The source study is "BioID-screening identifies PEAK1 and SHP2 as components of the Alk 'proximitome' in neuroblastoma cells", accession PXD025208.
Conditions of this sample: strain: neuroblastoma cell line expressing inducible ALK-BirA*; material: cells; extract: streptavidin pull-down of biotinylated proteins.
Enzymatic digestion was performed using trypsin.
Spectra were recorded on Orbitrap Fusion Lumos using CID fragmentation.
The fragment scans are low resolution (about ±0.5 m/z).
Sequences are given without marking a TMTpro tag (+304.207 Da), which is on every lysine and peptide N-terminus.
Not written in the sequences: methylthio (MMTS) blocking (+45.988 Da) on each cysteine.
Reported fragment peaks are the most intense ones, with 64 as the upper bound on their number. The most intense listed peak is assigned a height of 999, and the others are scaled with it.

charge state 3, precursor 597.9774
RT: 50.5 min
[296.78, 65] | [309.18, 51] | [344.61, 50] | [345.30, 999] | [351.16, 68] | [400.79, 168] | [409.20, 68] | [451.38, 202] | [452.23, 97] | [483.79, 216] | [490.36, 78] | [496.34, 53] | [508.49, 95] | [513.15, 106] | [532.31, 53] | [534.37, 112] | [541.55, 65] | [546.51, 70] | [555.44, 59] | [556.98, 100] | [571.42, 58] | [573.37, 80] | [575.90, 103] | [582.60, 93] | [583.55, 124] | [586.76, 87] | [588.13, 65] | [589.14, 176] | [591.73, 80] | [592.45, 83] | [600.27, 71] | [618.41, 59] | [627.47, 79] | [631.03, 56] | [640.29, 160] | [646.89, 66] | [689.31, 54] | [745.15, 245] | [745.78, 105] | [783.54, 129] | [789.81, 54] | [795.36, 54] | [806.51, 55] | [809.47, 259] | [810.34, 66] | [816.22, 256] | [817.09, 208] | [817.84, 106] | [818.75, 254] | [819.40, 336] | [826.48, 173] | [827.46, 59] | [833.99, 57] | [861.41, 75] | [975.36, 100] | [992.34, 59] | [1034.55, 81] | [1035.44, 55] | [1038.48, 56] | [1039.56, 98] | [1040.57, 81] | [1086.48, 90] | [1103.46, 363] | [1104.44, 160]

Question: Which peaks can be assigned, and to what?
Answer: y4 (513.15); y5 +S (600.27); y7 +PE (826.48); y8 +C (975.36); y9 +Q (1103.46); b3 +RLD (689.31); b3²⁺ (345.30); b4²⁺ +Q (409.20); b5²⁺ +C (483.79); b6²⁺ +P (532.31); b8²⁺ +ES (640.29); b10²⁺ +PL (745.15); b11²⁺ +Q (809.47); y7+i (827.46); y9+i (1104.44)

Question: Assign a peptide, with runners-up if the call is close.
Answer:
1. RLDQCPESPLQR (prob. 99%)

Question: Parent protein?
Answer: Keratinocyte proline-rich protein (KPRP, Q5T749), residues 387 to 398.

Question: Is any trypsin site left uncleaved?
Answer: The chain stayed uncut after R1, which makes 1.

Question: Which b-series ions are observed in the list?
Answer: b3, b4, b5, b6, b8, b10 and b11.

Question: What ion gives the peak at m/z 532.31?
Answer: For m/z 532.31, the assignment is b6²⁺: the first 6 residues (RLDQCP), charge 2+.